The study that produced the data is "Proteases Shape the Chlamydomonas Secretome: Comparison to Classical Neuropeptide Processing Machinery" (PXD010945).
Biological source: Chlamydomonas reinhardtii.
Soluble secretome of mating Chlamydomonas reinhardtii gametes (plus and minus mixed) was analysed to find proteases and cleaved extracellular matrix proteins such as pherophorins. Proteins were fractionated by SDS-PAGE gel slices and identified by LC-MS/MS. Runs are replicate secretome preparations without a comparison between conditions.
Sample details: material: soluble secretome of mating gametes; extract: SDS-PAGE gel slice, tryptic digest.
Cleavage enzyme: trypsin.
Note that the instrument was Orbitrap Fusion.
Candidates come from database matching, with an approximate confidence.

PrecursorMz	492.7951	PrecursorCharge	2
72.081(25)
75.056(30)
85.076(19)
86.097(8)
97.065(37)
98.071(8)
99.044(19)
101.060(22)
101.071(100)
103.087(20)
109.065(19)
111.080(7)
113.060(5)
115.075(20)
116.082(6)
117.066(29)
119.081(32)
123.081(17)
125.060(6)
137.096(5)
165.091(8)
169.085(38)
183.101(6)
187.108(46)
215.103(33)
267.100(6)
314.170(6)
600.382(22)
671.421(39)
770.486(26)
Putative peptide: DVVAALQLR
Certainty: 90%
Modifications: none | Molecular formula: C43H77N13O13 | Monoisotopic mass: 983.5764 Da | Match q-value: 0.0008 | Neutral mass: 983.576 Da | Order not shown by the fragments: D1-V2, A5-R9
Fragment annotation: imm V 72.08 | imm L/I 86.10 | imm Q 101.07 | a2+ 187.11 | b2+ 215.10 | b3+ 314.17 | y5+ 600.38 | y6+ 671.42 | y7+ 770.49